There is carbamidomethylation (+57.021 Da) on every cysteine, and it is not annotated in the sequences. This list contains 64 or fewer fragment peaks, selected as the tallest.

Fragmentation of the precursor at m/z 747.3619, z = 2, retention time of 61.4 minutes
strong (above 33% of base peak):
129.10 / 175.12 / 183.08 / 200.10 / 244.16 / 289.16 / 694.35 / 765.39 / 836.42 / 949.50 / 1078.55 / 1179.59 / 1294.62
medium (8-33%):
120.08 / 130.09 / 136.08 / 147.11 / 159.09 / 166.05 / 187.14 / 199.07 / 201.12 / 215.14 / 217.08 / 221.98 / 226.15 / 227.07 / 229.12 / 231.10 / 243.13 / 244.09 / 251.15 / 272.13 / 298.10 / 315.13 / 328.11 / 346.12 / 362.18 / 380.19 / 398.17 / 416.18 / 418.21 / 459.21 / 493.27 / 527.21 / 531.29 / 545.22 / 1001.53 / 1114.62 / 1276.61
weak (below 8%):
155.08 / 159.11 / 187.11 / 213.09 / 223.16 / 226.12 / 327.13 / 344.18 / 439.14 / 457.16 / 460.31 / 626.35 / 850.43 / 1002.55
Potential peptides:
1. AQDTELAAYLENR (very high, 99%)
Calculated monoisotopic mass: 1492.7158 Da | Error: -4.4 ppm | Backbone bonds with an ion: 11 of 12 | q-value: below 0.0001 | Residues whose order the peaks leave open: A1-Q2
What each peak is: 136.08 imm. Y; 175.12 y1; 183.08 b2-NH3; 199.07 internal-DT-H2O; 200.10 b2; 213.09 internal-TE-H2O; 215.14 internal-EL-CO; 217.08 internal-DT; 231.10 internal-TE; 243.13 internal-EL; 244.09 internal-QD; 272.13 y2-NH3; 289.16 y2; 298.10 b3-NH3; 315.13 b3; 328.11 internal-DTE-H2O; 344.18 internal-TEL; 346.12 internal-DTE; 398.17 b4-H2O; 416.18 b4; 418.21 y3; 459.21 internal-DTEL; 527.21 b5-H2O; 531.29 y4; 545.22 b5; 694.35 y5; 765.39 y6; 836.42 y7; 949.50 y8; 1078.55 y9; 1179.59 y10; 1276.61 y11-H2O; 1294.62 y11

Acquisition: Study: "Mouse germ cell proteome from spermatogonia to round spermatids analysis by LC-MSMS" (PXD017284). The sample derives from Mus musculus. The proteins had been digested by trypsin. Spectra were acquired by HCD fragmentation; the instrument was Q Exactive HF.